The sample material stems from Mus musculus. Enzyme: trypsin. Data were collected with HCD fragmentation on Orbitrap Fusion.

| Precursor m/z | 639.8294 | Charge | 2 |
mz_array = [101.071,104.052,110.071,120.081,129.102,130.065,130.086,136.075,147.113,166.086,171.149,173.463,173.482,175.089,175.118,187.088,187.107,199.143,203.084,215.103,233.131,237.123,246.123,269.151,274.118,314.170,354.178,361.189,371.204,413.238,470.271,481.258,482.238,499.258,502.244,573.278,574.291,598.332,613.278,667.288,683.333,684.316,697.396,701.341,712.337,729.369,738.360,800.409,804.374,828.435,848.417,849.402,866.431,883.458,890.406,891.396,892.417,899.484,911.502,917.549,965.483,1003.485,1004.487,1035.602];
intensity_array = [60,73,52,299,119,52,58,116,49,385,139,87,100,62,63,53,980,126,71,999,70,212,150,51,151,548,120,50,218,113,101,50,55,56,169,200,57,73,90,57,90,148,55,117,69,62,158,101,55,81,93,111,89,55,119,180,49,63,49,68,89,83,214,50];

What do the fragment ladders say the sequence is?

The precursor sits at m/z 639.8294 with charge 2+, so the neutral mass is 1277.644 Da.

y series, C-terminal residue first, counted from water plus a proton (19.018):
y1 166.086: +147.068 = F
y2 237.123: +71.037 = A
y? 738.360: +501.237 = an unassigned stretch
y? 965.483: +227.123 = a gap that may be A + R, or L/I + N, or Q + V (this step gives no order)
From the final y ion to the full peptide (MH+): 313.17 = an unassigned stretch

b series, read from the N-terminus, starting from a proton (1.007):
b2 215.103: +214.096 = a gap that may be D + V (this step gives no order)
b3 314.170: +99.067 = V
b4 413.238: +99.068 = V
b? 911.502: +498.264 = an unassigned stretch
(MH+ - H2O) less the final b ion: 349.14 = a gap that may be W + Y (this step gives no order)

The complement of y 738.360 lies 128.06 from b 413.238: Q
The complement of y 738.360 lies 370.20 from b 911.502: an unassigned stretch
The complement of y 237.123 lies 131.03 from b 911.502: M

Putting the steps together: [214.096 Da]VVQ[370.20 Da]MAF. This is not a full sequence.

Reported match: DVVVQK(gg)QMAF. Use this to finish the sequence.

Gap 214.096 -> DV (214.095)
Gap 370.20 -> K(gg)Q (370.196)
Whole peptide: calculated 1277.644 Da, measured 1277.644.

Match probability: 99%
Annotated peaks:
* 215.103 = b2
* 187.107 = a2
* 314.170 = b3
* 166.086 = y1
* 120.081 = F immonium
* 371.204 = QK(gg) internal
* 237.123 = y2
* 573.278 = K(gg)QMA internal
* 502.244 = K(gg)QM internal
* 738.360 = y5
* 171.149 = VV-CO internal
* 199.143 = VV internal
* 413.238 = b4
* 470.271 = VQK(gg) internal
* 965.483 = y7
* 104.052 = M immonium
* 598.332 = VQK(gg)Q internal
* 203.084 = MA internal
* 175.089 = MA-CO internal
* 101.071 = Q immonium
* 911.502 = b7